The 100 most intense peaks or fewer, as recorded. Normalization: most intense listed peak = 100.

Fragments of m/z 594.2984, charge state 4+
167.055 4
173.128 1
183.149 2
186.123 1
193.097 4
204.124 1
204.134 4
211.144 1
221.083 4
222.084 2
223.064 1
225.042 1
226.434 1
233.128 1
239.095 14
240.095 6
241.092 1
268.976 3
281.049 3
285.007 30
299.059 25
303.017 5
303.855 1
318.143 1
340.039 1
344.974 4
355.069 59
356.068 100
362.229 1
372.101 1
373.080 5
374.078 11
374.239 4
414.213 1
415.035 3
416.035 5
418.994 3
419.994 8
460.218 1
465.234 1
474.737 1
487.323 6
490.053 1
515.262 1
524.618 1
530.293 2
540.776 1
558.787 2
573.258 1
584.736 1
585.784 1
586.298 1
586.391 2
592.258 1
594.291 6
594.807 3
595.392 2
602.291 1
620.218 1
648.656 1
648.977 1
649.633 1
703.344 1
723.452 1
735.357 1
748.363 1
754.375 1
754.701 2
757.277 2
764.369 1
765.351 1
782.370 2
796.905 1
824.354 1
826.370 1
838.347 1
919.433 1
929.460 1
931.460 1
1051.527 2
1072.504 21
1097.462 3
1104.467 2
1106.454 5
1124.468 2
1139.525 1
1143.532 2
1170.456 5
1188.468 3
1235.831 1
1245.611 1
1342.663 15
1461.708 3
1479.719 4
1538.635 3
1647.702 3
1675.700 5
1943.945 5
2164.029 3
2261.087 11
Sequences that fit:
* LPGYSTYLHPYDEDHVIGIGK: 90%
Elemental formula: C110H160N26O33 | Calculated mass: 2373.1641 Da | Precursor error: +0.2 ppm | From protein: Beta propeller domain containing protein (NVIE_002220, A0A060HML7) | Protein's organism: Nitrososphaera viennensis | Precursor neutral mass: 2373.164 Da | Order taken from the database: G3-Y4, S5-Y7, Y11-D14, G18-I19, G20-K21
What each peak is: 1342.663 y12, 2261.087 y20, 487.323 y5, 1943.945 y17, 1479.719 y13, 374.239 y4, 204.134 y2, 2164.029 y19, 1461.708 y13-H2O, 586.391 y6, 782.370 b7, 183.149 a2, 211.144 b2, 648.656 y17+++, 796.905 y14++, 723.452 y7, 186.123 y2-H2O, 754.375 a7, 1245.611 y11, 826.370 b14++, 362.229 y7++

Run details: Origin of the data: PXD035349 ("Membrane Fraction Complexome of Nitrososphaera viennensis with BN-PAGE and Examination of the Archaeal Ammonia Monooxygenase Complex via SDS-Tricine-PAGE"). Source species: Nitrososphaera viennensis EN76. The sample: strain: EN76; material: membrane fraction; medium: freshwater medium with ammonium chloride and pyruvate; setting: continuous bioreactor culture; extract: n-dodecyl-beta-D-maltoside solubilised membrane proteins, gel bands. Proteins were proteolysed with trypsin. Spectra were acquired on Q Exactive HF. Processing: isotope clusters collapsed and converted to charge 1; other peaks left as measured.